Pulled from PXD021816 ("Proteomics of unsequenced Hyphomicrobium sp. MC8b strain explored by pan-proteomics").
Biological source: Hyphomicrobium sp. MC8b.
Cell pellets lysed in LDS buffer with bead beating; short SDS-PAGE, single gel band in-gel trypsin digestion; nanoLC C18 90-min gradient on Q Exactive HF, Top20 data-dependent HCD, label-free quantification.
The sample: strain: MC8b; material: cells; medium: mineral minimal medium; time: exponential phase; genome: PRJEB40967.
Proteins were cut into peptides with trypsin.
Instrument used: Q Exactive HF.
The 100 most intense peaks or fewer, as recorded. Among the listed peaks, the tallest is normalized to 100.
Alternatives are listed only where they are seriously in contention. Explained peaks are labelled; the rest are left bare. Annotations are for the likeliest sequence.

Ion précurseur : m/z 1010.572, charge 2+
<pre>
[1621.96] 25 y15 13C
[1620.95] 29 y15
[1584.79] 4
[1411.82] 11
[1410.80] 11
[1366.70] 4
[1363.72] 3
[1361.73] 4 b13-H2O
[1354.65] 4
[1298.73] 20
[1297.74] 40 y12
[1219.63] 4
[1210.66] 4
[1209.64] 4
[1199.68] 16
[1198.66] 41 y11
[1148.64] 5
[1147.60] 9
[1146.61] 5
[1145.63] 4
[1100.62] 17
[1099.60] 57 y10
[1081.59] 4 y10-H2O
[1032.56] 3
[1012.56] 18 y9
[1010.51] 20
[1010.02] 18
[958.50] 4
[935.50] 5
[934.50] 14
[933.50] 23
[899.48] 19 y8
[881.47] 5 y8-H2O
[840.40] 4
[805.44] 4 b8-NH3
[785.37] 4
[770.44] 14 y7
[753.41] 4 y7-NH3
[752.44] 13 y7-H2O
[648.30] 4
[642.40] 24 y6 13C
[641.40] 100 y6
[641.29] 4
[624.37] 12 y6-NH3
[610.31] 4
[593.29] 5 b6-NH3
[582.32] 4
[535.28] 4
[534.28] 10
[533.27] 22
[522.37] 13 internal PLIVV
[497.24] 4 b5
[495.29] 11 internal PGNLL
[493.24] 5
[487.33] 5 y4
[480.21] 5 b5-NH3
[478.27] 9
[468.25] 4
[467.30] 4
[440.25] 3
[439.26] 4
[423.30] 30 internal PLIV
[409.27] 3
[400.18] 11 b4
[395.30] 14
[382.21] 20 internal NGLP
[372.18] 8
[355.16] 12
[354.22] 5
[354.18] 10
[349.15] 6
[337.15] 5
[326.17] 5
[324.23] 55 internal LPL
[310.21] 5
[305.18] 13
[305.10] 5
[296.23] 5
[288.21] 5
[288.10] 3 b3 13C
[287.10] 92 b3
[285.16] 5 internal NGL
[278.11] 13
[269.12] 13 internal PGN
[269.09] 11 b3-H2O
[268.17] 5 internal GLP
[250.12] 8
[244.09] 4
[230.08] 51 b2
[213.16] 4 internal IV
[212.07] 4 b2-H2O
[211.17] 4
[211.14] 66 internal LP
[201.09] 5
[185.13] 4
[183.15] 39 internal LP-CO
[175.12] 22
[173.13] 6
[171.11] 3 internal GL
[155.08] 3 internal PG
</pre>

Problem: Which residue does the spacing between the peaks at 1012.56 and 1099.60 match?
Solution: Subtraction gives 87.04, which matches the residue mass of serine (S) (87.03).

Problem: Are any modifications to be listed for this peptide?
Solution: Negative.

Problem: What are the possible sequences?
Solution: DNGLPLIVVSIEEPGNLLK
Match confidence: 99%
Alternatives: nothing close

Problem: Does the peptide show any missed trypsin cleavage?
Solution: The peptide contains none.